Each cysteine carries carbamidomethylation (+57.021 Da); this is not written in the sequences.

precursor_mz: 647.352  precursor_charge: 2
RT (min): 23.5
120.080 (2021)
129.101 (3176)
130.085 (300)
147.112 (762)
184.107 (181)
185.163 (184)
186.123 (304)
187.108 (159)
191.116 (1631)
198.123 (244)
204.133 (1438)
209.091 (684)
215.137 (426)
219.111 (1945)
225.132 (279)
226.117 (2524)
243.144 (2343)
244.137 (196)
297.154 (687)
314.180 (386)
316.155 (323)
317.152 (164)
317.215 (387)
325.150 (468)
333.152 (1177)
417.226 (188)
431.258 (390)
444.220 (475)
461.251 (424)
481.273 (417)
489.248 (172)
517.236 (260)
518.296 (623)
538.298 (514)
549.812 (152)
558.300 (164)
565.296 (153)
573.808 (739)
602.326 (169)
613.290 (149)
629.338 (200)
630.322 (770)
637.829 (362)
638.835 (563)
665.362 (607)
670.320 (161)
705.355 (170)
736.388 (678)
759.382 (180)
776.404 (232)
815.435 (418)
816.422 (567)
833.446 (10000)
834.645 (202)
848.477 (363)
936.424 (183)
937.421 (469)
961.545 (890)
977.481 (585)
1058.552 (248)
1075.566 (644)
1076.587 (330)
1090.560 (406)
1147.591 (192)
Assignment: FANKPAFSNLGK
P(correct): 99%
Could also be: none close
PTMs: none
Formula: C60H92N16O16
Bond coverage: 11 of 11
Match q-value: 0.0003
Precursor neutral mass: 1292.689 Da
Order not shown by the fragments: none
Labelled peaks:
y1	147.112
y2	204.133
y3	317.215
y4	431.258
y5	518.296
y6	665.362
y7	736.388
y8	833.446
y8(2+)	417.226
y9	961.545
y9(2+)	481.273
y10	1075.566
y10(2+)	538.298
y11(2+)	573.808
b2	219.111
b3	333.152
b4	461.251
b5	558.300
b6	629.338
b7	776.404
b9	977.481
b9(2+)	489.248
b10	1090.560
b11	1147.591
y1-18	129.101
y1-17	130.085
y2-18	186.123
y2-17	187.108
y8-18	815.435
y8-17	816.422
y10-17	1058.552
b4-17	444.220
b7-17	759.382
b11-18(2+)	565.296
a2	191.116
precursor-17(2+)	638.835
NK internal	243.144
ANK internal	314.180
PAFSN internal	517.236
PAFSNL internal	630.322
imm(F)	120.080

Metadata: Proteolysis: trypsin. Instrument: Orbitrap Exploris 480; fragmentation: HCD.